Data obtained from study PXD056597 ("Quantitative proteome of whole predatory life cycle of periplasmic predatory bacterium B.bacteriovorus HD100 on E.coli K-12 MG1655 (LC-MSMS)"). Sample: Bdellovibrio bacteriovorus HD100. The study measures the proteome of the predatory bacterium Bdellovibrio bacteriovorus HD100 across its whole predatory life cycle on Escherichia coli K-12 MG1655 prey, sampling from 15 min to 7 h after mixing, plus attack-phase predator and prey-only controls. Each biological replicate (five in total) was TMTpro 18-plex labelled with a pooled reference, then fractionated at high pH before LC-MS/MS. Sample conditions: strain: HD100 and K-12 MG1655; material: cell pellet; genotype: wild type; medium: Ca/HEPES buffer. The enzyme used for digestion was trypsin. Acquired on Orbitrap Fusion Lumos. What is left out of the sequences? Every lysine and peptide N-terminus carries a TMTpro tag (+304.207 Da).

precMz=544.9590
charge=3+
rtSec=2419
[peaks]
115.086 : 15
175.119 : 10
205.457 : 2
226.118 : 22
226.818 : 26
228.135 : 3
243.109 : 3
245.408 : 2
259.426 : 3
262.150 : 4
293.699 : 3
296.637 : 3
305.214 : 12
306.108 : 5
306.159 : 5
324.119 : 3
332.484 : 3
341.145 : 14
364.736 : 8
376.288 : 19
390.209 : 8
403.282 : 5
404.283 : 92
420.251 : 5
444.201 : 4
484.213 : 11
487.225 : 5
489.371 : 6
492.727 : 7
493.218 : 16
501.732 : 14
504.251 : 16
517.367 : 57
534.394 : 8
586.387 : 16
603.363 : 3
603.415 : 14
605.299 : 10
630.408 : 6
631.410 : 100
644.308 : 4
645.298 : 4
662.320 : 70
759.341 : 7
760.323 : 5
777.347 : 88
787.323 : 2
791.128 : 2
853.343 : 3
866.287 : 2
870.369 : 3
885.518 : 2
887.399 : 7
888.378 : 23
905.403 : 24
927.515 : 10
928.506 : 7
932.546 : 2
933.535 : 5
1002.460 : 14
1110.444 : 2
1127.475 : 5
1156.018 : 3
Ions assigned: [(175.119, "y1 +R"), (262.150, "y2 +S"), (390.209, "y3 +Q"), (504.251, "y4 +N"), (605.299, "y5 +T"), (662.320, "y6 +G"), (777.347, "y7 +D"), (905.403, "y8 +Q"), (1002.460, "y9 +P"), (501.732, "y9++"), (404.283, "b1 +V"), (517.367, "b2 +I"), (631.410, "b3 +N"), (487.225, "y4-NH3"), (644.308, "y6-H2O"), (645.298, "y6-NH3"), (759.341, "y7-H2O"), (760.323, "y7-NH3"), (887.399, "y8-H2O"), (888.378, "y8-NH3"), (444.201, "y8-H2O++"), (492.727, "y9-H2O++"), (493.218, "y9-NH3++"), (376.288, "a1"), (489.371, "a2"), (603.415, "a3"), (226.118, "PQ internal"), (228.135, "IN internal"), (243.109, "NQ internal"), (341.145, "PQD internal"), (305.214, "whole tag")]
Proposed peptide: VINPQDGTNQSR, almost certain
Mods: only the fixed ones
Elemental formula: C61[13C]7H114N20[15N]2O24
Calculated monoisotopic mass: 1631.8552 Da
Backbone bonds with an ion: 11 of 11
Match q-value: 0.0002
From protein: 2-oxoglutarate-dependent ethylene/succinate-forming enzyme (Bd0452, Q6MQL3)
Taxon: Bdellovibrio bacteriovorus
Observed mass: 1631.855 Da
Stretches of unproven order: none